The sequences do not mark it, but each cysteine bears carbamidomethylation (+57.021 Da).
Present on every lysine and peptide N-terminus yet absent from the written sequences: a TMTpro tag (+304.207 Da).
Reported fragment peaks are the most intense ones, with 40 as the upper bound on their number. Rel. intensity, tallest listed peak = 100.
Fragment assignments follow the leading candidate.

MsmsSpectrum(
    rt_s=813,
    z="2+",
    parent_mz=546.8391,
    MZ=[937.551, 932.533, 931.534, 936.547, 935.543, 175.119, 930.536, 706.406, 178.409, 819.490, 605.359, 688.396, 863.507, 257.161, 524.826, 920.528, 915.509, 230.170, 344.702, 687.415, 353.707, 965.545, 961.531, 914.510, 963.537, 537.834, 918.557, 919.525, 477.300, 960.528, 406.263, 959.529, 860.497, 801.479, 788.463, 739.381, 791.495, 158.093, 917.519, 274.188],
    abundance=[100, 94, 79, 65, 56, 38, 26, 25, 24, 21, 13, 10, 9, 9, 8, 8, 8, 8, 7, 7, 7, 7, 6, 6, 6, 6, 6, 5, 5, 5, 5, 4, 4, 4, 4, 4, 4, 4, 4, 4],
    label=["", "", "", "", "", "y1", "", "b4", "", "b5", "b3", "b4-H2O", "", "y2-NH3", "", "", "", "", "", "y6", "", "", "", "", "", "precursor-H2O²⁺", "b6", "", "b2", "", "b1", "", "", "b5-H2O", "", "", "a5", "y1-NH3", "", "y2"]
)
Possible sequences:
  TAQTLVR (99%)
Mods: only the fixed ones
Explained intensity: 22%
Backbone bonds with an ion: 6 of 6
Protein: Interleukin enhancer-binding factor 2 (ILF2, Q12905)
Protein's organism: Homo sapiens
Order taken from the database: none

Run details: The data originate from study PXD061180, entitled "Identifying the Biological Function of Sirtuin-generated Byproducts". The sample was prepared from Homo sapiens. Sample conditions: strain: HCT116; material: cell lysate; extract: soluble fraction after 48-58 °C heat gradient; multiplexed treatments: water control, O-acetyl-ADP-ribose, ADP-ribose, nicotinamide, NAD, AMP (1 mM each). The protease used was trypsin. For these measurements the instrument was Orbitrap Fusion Lumos and fragmentation was done by HCD.